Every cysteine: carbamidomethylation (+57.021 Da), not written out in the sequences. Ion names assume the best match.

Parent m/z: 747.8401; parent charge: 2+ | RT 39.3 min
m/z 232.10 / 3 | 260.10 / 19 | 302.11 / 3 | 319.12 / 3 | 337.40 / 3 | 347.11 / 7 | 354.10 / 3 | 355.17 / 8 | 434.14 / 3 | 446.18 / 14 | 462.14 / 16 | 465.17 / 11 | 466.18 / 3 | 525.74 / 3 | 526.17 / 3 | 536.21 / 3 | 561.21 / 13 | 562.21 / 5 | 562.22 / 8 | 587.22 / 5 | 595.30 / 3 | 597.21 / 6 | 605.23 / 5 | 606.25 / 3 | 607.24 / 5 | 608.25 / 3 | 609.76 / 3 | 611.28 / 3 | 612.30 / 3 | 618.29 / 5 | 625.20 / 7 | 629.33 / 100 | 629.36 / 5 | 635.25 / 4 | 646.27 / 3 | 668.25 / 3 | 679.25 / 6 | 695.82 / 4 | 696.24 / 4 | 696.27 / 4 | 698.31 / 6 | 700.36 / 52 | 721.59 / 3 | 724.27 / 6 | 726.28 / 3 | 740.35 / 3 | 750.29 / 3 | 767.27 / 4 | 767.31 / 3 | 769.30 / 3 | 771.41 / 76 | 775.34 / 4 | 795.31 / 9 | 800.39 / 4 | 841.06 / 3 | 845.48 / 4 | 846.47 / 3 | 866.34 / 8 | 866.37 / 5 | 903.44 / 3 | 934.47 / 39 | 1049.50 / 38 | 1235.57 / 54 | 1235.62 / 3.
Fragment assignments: {"629.33": "y6", "700.36": "y7 +A", "771.41": "y8 +A", "934.47": "y9 +Y", "1049.50": "y10 +D", "1235.57": "y11 +W", "618.29": "y11^2", "698.31": "y12^2 +C", "260.10": "b2 +VC", "446.18": "b3 +W", "561.21": "b4 +D", "724.27": "b5 +Y", "795.31": "b6 +A", "866.34": "b7 +A", "612.30": "y6-17", "696.27": "a5", "767.31": "a6", "302.11": "WD internal", "319.12": "CW-28 internal", "347.11": "CW internal", "462.14": "CWD internal", "536.21": "WDYA internal", "625.20": "CWDY internal"}
Top candidate: VCWDYAAPNATAR 99%
Elemental formula: C65H95N19O20S
Calculated mass: 1493.6721 Da
Cleavages seen: 7 of 12
Source protein: Gastric inhibitory polypeptide receptor (GIPR, P48546)
Position in protein: 69-81
Termini: one end was not made by the enzyme
Residues the ladder does not order: P8-R13

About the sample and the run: Derived from Homo sapiens. Recorded for this sample: strain: FreeStyle 293-F; material: cells; treatment: GIP (1-42); dose: 1 µM; time: 10 min. The digesting enzyme was trypsin.